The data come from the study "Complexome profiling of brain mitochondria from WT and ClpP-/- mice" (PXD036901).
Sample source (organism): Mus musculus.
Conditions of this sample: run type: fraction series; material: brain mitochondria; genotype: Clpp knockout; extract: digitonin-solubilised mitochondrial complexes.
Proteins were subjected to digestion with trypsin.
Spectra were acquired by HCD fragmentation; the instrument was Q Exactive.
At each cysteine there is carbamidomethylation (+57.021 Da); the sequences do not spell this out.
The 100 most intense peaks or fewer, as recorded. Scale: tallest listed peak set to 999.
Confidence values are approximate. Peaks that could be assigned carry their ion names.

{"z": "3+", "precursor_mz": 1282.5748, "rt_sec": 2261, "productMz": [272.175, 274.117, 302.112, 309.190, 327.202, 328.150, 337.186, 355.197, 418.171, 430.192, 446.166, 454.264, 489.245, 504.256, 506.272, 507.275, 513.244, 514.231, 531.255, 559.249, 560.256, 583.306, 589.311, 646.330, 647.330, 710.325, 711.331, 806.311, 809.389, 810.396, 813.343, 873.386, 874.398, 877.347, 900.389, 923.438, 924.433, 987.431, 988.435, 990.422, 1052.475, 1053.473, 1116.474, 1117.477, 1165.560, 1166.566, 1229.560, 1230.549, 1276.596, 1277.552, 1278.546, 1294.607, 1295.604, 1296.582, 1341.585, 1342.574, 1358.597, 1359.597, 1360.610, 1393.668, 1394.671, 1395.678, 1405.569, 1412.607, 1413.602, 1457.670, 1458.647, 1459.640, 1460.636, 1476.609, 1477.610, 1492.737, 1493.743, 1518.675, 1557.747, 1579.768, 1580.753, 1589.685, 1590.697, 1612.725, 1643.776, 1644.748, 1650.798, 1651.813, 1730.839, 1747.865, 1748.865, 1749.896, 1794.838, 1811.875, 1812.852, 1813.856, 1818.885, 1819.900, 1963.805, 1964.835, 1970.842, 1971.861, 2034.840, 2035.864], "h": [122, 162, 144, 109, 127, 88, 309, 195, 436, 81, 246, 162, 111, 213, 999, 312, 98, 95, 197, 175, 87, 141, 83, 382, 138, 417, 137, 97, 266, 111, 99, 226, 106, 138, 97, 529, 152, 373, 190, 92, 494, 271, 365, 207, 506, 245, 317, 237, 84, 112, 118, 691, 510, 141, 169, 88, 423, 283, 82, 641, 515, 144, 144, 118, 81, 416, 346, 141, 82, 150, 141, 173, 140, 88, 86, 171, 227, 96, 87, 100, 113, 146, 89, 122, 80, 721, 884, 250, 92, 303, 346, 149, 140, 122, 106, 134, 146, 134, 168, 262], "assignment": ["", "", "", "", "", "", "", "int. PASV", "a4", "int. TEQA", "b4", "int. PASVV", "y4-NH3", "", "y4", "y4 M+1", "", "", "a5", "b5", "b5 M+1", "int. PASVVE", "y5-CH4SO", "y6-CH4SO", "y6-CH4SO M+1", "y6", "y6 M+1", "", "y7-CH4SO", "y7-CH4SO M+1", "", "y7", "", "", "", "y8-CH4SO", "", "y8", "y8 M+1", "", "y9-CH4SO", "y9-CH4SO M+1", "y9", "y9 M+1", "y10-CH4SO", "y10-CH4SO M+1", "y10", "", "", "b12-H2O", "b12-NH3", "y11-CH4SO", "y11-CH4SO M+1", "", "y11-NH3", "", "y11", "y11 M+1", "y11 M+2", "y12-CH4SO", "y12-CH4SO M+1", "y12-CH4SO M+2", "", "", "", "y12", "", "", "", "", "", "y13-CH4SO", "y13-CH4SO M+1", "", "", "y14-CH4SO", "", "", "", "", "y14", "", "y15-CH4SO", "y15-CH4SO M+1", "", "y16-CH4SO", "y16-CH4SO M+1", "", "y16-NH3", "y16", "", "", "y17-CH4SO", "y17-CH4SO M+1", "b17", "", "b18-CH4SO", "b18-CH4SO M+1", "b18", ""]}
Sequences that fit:
* GSDWLGDQDAIHYM(ox)TEQAPASVVELENYGM(ox)PFSR	0.99
Explained intensity: 73%
Backbone bonds with an ion: 13 of 33
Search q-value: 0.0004
Protein's organism: Mus musculus
Order taken from the database: G1-W4, G6-Q17, P19-A20, S21-V22, G29-M30, P31-R34